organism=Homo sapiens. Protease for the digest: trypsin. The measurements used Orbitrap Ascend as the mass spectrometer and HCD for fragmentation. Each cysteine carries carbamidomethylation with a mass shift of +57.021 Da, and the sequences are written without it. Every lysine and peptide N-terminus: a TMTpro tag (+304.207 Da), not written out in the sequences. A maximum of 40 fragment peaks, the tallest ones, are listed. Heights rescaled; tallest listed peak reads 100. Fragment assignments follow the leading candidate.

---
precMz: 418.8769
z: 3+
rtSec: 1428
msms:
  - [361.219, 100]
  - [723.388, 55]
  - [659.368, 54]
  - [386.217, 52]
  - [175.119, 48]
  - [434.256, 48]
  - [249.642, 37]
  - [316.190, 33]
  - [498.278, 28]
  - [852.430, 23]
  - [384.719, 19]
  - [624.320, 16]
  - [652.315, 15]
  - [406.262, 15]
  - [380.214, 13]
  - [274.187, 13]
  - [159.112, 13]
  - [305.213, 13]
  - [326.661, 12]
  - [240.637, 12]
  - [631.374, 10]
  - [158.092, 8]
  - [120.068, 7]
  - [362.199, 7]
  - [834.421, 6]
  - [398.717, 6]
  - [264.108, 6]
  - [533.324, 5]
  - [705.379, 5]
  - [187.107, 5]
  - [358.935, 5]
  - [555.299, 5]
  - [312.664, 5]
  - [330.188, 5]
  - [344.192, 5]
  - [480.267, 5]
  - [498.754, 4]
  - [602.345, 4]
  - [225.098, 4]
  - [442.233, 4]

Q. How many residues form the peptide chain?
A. 8 residues long.

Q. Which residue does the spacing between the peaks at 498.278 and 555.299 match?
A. The residue matching the gap of 57.021 is glycine (G), residue mass 57.021.

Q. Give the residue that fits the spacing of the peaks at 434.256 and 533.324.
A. The peaks are 99.068 apart, matching valine (V) with residue mass 99.068.

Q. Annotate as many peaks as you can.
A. y1 (175.12), y2 (274.19), y3 (361.22), y4 (498.28), y4^2 (249.64), y5 (555.30), b1 (434.26), b2 (533.32), y1-NH3 (158.09), y3-NH3 (344.19), y4-H2O (480.27), y4-H2O^2 (240.64), y6-H3PO4 (624.32), y6-H3PO4^2 (312.66), y7-H3PO4 (723.39), y7-H3PO4^2 (362.20), b3-H3PO4 (602.35), b4-H3PO4 (659.37), b5-H3PO4^2 (398.72), b6-H3PO4^2 (442.23), a1 (406.26), parent-H3PO4^3 (386.22), internal SV-CO (159.11), internal SV (187.11), internal HS (225.10), tag ion (305.21)

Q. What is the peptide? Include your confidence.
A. EVS[Phospho]GHSVR - 99%